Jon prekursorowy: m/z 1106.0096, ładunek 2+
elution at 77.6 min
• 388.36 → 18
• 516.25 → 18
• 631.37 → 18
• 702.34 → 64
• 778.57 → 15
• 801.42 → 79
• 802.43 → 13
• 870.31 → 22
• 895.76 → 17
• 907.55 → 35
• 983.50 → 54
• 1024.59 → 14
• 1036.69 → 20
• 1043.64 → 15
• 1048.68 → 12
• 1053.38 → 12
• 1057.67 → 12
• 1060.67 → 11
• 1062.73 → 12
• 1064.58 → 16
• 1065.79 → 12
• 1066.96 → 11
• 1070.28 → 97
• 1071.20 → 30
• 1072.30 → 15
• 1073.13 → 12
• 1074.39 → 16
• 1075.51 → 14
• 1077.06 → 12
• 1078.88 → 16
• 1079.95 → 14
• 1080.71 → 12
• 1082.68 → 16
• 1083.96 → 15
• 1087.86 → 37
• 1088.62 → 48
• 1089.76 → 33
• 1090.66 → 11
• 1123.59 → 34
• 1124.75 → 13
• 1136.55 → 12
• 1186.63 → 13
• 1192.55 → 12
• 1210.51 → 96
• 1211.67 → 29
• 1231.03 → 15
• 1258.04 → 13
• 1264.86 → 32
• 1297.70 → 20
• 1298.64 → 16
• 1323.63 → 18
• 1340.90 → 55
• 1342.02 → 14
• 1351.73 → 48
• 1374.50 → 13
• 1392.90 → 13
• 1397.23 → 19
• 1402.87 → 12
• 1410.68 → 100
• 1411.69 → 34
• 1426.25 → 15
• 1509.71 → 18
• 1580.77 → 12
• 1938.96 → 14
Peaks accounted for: y_3 388.36 | b_4 or y_4 516.25 | y_5 631.37 | b_5 702.34 | y_6 778.57 | b_6 801.42 | b_6 iso1 802.43 | b_7-H2O 870.31 | y_7 907.55 | b_8-H2O 983.50 | y_8 1036.69 | b_9 1088.62 | b_9 iso1 1089.76 | y_9 1123.59 | y_9 iso1 1124.75 | y_10-H2O 1192.55 | y_10 1210.51 | y_10 iso1 1211.67 | y_11 1323.63 | y_12 1410.68 | y_12 iso1 1411.69 | y_13 1509.71 | b_13 1580.77
Potential peptides:
1) (+42.01)-SEEQWVSLSSEEFDQLQK, 99%
Precursor mass error: +1.4 ppm | Backbone bonds with an ion: 10 of 17 | Observed mass: 2210.005 Da | Residues the ladder does not order: S1-W5, D14-Q15, L16-K18

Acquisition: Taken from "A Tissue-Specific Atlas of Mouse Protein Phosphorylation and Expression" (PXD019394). Sample species: Mus musculus. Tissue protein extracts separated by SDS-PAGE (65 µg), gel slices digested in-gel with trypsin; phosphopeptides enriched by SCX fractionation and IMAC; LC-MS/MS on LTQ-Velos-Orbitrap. Experimental condition: run type: fraction series; material: brain; extract: whole proteome, in-gel tryptic digest; fraction: 5. Proteins were digested with trypsin. The data were collected using CID fragmentation. MS2 resolution: low (0.5 m/z tolerance).